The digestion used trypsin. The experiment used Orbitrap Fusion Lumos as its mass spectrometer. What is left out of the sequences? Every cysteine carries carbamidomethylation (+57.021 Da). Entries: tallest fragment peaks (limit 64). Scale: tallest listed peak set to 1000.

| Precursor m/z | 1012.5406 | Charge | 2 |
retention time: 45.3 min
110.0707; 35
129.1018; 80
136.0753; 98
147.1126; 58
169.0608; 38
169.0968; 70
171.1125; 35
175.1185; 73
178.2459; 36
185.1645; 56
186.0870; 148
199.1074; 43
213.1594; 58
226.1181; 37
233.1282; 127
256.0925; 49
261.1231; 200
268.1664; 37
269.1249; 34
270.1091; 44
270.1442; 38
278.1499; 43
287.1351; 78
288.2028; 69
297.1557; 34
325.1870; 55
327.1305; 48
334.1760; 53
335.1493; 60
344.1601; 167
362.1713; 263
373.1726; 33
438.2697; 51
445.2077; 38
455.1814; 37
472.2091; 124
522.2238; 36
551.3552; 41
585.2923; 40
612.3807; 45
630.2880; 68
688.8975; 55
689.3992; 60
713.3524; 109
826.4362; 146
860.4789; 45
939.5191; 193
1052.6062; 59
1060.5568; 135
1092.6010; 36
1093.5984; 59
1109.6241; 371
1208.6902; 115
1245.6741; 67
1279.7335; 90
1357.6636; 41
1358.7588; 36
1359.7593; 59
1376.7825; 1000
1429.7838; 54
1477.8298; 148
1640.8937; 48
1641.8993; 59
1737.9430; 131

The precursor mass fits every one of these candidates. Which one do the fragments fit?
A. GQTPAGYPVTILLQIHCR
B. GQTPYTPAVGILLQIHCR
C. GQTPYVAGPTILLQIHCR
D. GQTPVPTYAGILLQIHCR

Final answer: B, GQTPYTPAVGILLQIHCR. Matched b and y ions by option: 12 for A, 18 for B, 13 for C and 13 for D.

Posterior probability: 99%
Explained peaks:
- 110.0707: imm(H)
- 136.0753: imm(Y)
- 169.0608: b2-NH3
- 169.0968: internal-PA
- 171.1125: internal-AV
- 175.1185: y1
- 186.0870: b2
- 199.1074: internal-TP
- 233.1282: internal-PY-CO
- 261.1231: internal-PY
- 268.1664: internal-PAV
- 269.1249: b3-H2O
- 270.1091: b3-NH3
- 270.1442: internal-TPA
- 287.1351: b3
- 325.1870: internal-PAVG
- 335.1493: y2
- 344.1601: internal-TPY-H2O
- 362.1713: internal-TPY
- 438.2697: internal-PAVGI
- 455.1814: y3-NH3
- 472.2091: y3
- 551.3552: internal-PAVGIL
- 585.2923: y4
- 630.2880: b6-H2O
- 688.8975: y12++
- 689.3992: y12++ isotope
- 713.3524: y5
- 826.4362: y6
- 860.4789: y15-H2O++
- 939.5191: y7
- 1052.6062: y8
- 1092.6010: y9-NH3
- 1109.6241: y9
- 1208.6902: y10
- 1279.7335: y11
- 1359.7593: y12-NH3
- 1376.7825: y12
- 1477.8298: y13
- 1640.8937: y14
- 1641.8993: y14 isotope
- 1737.9430: y15